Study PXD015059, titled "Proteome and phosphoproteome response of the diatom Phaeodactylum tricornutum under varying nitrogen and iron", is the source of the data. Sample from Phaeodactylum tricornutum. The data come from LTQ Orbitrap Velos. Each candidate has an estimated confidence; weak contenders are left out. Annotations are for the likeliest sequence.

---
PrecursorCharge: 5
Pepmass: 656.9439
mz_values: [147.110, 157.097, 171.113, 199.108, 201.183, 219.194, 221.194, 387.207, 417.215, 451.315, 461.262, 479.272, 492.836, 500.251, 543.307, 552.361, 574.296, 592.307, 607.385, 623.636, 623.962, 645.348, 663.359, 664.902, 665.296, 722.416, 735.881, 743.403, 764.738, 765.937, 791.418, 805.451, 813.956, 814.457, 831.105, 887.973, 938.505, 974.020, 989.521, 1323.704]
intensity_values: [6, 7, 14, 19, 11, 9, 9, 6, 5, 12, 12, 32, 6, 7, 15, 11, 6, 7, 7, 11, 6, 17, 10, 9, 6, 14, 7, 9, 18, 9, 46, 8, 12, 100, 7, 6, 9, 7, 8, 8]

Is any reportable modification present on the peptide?
Reportable modification: yes; an iTRAQ 8-plex tag on the N-terminus, oxidation on M13, an iTRAQ 8-plex tag on K20 and an iTRAQ 8-plex tag on K22.

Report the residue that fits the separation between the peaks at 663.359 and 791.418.
The distance between the peaks is 128.059, which fits the residue mass of glutamine (Q), 128.059.

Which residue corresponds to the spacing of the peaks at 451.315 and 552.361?
Observed difference: 101.046. Matching residue: threonine (T). Residue mass: 101.048.

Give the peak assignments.
451.315 is y(1) +K(+304.21), 552.361 is y(2) +T, 492.836 is y(3)^2 +K(+304.21), 607.385 is y(5)^2 +TQ, 664.902 is y(6)^2 +D, 722.416 is y(7)^2 +D, 765.937 is y(8)^2 +S, 814.457 is y(9)^2 +P, 543.307 is y(9)^3, 887.973 is y(10)^2 +M(+15.99), 938.505 is y(11)^2 +T, 974.020 is y(12)^2 +A, 764.738 is y(15)^3 +PTF, 479.272 is b(2) +(+304.21)-SS, 663.359 is b(4) +PS, 791.418 is b(5) +Q, 989.521 is b(7) +PT, 805.451 is y(9)-H2O^2, 461.262 is b(2)-H2O, 645.348 is b(4)-H2O, 171.113 is int. PT-CO, 199.108 is int. PT, 417.215 is int. PTFA, 665.296 is int. PTFATM(+15.99)

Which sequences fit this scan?
(+304.21)-SSPSQPTPTFATM(+15.99)PSDDTQK(+304.21)TK(+304.21)
Match probability: 98%

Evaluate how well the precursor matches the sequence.
m/z calculated: 656.9485. Resulting error: -7.0 ppm.

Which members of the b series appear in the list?
b2, b4, b5 and b7.

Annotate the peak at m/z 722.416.
m/z 722.416 is due to y(7)^2, that is, the last 7 residues (DDTQKTK), charge 2+.

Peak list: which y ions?
y1, y2, y3, y5, y6, y7, y8, y9, y10, y11, y12 and y15.